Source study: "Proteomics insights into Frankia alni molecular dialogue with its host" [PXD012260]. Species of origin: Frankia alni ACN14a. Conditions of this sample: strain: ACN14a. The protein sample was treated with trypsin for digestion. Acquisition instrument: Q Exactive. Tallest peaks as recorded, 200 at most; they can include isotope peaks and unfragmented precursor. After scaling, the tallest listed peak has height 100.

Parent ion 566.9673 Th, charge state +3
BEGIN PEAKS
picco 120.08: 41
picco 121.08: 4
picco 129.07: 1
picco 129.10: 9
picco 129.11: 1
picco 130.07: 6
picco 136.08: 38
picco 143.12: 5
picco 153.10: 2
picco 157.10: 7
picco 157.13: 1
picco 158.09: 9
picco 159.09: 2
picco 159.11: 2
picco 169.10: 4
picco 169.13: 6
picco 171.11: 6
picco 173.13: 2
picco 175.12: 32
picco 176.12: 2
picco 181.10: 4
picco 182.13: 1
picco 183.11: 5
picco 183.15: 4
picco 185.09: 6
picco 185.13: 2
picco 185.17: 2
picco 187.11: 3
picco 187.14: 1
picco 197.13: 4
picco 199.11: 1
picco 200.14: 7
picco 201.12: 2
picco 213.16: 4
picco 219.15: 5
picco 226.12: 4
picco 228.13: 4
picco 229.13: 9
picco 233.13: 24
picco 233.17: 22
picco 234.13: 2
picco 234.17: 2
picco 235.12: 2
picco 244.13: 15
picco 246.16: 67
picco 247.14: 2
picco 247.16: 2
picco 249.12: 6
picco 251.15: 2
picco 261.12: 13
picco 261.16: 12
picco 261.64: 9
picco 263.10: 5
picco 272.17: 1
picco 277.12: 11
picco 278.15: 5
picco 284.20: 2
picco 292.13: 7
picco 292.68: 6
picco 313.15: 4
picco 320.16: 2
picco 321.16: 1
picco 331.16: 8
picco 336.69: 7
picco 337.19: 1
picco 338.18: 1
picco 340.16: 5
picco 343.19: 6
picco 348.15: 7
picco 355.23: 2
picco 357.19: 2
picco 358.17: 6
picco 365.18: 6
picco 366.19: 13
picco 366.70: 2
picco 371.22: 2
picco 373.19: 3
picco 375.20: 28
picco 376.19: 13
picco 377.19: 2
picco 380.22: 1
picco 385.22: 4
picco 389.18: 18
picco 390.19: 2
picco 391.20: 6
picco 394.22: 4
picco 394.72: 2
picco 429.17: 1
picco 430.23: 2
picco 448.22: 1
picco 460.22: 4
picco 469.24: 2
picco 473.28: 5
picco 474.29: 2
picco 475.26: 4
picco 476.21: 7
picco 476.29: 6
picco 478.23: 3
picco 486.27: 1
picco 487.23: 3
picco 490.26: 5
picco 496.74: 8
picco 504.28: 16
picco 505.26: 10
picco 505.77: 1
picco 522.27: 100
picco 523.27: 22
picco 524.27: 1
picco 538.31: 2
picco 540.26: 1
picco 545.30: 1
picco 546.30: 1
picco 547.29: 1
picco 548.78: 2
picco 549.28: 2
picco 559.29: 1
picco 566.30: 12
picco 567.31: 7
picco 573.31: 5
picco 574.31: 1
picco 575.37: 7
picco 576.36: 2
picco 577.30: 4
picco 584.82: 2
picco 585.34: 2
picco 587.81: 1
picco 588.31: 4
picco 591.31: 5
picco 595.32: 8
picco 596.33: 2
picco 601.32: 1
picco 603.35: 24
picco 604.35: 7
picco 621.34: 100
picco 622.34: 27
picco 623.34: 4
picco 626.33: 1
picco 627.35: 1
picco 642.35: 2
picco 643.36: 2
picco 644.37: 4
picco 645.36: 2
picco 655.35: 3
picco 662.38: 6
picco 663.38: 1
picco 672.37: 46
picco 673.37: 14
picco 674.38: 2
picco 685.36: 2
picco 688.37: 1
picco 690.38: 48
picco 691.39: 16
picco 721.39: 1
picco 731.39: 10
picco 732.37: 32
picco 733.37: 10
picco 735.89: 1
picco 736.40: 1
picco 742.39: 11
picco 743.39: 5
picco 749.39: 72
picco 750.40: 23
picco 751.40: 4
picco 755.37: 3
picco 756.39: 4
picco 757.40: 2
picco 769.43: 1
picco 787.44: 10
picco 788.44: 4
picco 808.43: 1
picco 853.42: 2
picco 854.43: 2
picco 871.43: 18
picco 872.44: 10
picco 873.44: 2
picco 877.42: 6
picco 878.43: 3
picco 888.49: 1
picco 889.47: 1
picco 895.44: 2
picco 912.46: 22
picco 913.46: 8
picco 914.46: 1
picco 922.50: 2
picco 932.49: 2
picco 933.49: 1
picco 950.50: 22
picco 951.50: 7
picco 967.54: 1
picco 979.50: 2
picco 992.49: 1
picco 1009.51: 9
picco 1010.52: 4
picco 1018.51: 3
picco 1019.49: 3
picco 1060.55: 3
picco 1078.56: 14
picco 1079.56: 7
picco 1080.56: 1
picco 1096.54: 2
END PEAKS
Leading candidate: KDFIVSPYQVFEAR
P(correct): 99%
Not ruled out: nothing close
Modified residues: none; Molecular formula: C80H119N19O22; Theoretical neutral mass: 1697.8777 Da; Error: +1.4 ppm; Share of listed intensity explained: 79%; Bonds covered: 12 of 13; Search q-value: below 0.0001; Protein match: Indole-3-glycerol phosphate synthase (trpC, Q0RFX9); Neutral mass: 1697.880 Da; Order taken from the database: K1-D2
Ions assigned:
mz,ion
120.08,Imm-F
121.08,Imm-F iso1
129.11,Imm-R
136.08,Imm-Y
157.10,SP-CO internal
158.09,y1-NH3+
159.11,VS-CO internal
169.10,VS-H2O internal
175.12,y1+
176.12,y1+ iso1
185.09,SP internal
185.17,IV-CO internal
187.11,VS internal
200.14,QV-CO internal
213.16,IV internal
219.15,VF-CO internal
226.12,b2-H2O+
228.13,QV internal
229.13,y2-NH3+
233.13,PY-CO internal
233.17,FI-CO internal
234.13,PY-CO internal iso1
234.17,FI-CO internal iso1
244.13,b2+
246.16,y2+
247.14,VF internal
249.12,FE-CO internal
261.12,PY internal
261.16,FI internal
261.64,y4++
263.10,DF internal
277.12,FE internal
292.13,YQ internal
336.69,b6-H2O++
337.19,b6-H2O++ iso1
348.15,SPY internal
357.19,y3-H2O+
358.17,y3-NH3+
366.19,y6-H2O++
366.70,y6-H2O++ iso1
373.19,b3-H2O+
375.20,y3+
376.19,DFI internal
377.19,DFI internal iso1
385.22,b7-H2O++
389.18,PYQ internal
391.20,b3+
394.22,b7++
394.72,b7++ iso1
448.22,y7-NH3++
475.26,DFIV internal
476.29,a4+
486.27,b4-H2O+
496.74,y8-NH3++
504.28,b4+
505.26,y8++
522.27,y4+
523.27,y4+ iso1
524.27,y4+ iso2
540.26,y9-NH3++
548.78,y9++
585.34,b5-H2O+
603.35,b5+
604.35,b5+ iso1
621.34,y5+
622.34,y5+ iso1
623.34,y5+ iso2
662.38,a6+
663.38,a6+ iso1
672.37,b6-H2O+
673.37,b6-H2O+ iso1
674.38,b6-H2O+ iso2
690.38,b6+
691.39,b6+ iso1
731.39,y6-H2O+
732.37,y6-NH3+
733.37,y6-NH3+ iso1
749.39,y6+
750.40,y6+ iso1
751.40,y6+ iso2
769.43,b7-H2O+
787.44,b7+
788.44,b7+ iso1
895.44,y7-NH3+
912.46,y7+
913.46,y7+ iso1
914.46,y7+ iso2
922.50,a8+
932.49,b8-H2O+
933.49,b8-H2O+ iso1
950.50,b8+
951.50,b8+ iso1
992.49,y8-NH3+
1009.51,y8+
1010.52,y8+ iso1
1060.55,b9-H2O+
1078.56,b9+
1079.56,b9+ iso1
1080.56,b9+ iso2
1096.54,y9+